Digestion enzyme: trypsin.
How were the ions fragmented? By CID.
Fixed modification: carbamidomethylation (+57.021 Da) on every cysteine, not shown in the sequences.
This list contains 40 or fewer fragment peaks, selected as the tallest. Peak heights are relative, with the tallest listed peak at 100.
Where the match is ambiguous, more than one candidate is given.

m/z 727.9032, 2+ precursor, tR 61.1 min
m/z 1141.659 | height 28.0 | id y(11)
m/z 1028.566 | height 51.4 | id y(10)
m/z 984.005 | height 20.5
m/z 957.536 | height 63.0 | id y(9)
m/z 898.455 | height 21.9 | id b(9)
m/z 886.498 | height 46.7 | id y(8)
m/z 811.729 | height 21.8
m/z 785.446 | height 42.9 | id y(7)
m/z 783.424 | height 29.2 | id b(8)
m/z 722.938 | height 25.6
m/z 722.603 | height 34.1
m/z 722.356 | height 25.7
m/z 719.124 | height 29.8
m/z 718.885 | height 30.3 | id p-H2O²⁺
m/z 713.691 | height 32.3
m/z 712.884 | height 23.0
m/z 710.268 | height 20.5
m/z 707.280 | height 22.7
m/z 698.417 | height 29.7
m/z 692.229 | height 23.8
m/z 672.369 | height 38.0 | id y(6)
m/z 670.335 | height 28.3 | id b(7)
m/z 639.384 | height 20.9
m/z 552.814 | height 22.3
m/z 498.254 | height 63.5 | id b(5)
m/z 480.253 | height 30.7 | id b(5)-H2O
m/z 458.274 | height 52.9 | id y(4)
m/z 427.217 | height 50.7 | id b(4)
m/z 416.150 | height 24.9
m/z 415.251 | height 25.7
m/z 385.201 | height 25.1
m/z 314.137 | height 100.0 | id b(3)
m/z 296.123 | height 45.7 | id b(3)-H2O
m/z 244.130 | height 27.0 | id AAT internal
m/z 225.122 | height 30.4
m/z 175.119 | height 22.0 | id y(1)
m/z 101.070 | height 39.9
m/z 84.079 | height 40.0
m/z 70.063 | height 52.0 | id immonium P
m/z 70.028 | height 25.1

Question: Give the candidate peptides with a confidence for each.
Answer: PSEIAATIDVPVSR
Match probability: 0.99
Not ruled out: n/a